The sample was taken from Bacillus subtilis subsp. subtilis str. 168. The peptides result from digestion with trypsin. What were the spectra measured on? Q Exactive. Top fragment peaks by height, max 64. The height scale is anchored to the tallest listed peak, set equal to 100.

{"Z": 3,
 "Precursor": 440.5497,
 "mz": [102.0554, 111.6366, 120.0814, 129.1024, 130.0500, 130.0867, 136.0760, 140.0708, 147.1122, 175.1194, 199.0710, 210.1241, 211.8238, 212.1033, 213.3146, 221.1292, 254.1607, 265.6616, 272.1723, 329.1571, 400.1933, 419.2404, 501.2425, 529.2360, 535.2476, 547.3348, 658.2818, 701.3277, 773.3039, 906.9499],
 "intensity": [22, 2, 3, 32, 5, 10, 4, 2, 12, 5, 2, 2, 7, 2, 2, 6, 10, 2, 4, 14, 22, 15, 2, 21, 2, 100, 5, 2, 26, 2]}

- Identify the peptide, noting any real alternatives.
  RGDAEEDPRFK
Conf.: very strong, 99%
Competing matches: none in contention

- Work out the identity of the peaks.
  102.0554 is Imm-E, 120.0814 is Imm-F, 129.1024 is y(1)-H2O, 130.0867 is y(1)-NH3, 147.1122 is y(1), 254.1607 is int. PR, 265.6616 is y(4)-NH3²⁺, 329.1571 is b(3), 400.1933 is b(4), 501.2425 is a(5), 529.2360 is b(5), 547.3348 is y(4), 658.2818 is b(6), 773.3039 is b(7)

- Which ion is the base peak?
  m/z: 547.3348 | Ion: y(4) | Description: the last 4 residues (PRFK), charge 1+

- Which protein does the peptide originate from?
  Protein YmaB (ymaB, P50619), residues 50 to 60.